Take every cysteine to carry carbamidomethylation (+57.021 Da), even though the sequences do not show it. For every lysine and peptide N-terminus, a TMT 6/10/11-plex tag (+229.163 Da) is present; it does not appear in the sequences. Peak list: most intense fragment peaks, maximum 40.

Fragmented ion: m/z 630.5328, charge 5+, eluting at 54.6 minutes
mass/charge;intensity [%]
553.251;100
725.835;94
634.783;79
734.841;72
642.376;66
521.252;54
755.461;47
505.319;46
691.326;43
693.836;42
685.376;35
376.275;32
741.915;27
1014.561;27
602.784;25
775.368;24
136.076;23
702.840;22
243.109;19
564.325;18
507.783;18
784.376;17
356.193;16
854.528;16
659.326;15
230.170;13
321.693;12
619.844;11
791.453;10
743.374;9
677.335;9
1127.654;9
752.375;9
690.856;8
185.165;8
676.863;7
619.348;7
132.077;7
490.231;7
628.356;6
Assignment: RM(ox)PCAEDYLSVVLNQLCVLHEK, confident
Mods: oxidation on M2 | Precursor mass error: -0.3 ppm | Cleavages seen: 15 of 21 | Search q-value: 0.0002 | Source protein: Albumin (ALB, P02768) | Neutral mass: 3147.628 Da
Fragment annotation: immonium Y 136.08; intact tag 230.17; int(NQ) 243.11; y3++ 321.69; int(LNQ) 356.19; y1 376.28; y2 505.32; y6++ 507.78; b7++ 553.25; y7++ 564.33; y8-H2O++ 619.35; y8-NH3++ 619.84; y8++ 628.36; b8++ 634.78; y3 642.38; y9-NH3++ 676.86; y9++ 685.38; b9++ 691.33; b10-H2O++ 725.84; b10++ 734.84; y10++ 741.92; y4 755.46; b11-H2O++ 775.37; b11++ 784.38; y11++ 791.45; y5 854.53; y6 1014.56; y7 1127.65

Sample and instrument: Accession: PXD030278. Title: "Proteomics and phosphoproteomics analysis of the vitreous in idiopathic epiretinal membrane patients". Species: Homo sapiens. Vitreous lysed with protease and phosphatase inhibitors, acetone-precipitated, trypsin-digested, TMT-labelled, high-pH RP fractionated into 9 fractions, IMAC phosphopeptide enrichment; nanoLC-MS/MS on Orbitrap Exploris 480 with FAIMS, DDA HCD. Conditions of this sample: material: vitreous humor. Proteolytic enzyme: trypsin. Instrument = Orbitrap Exploris 480; fragmentation = HCD.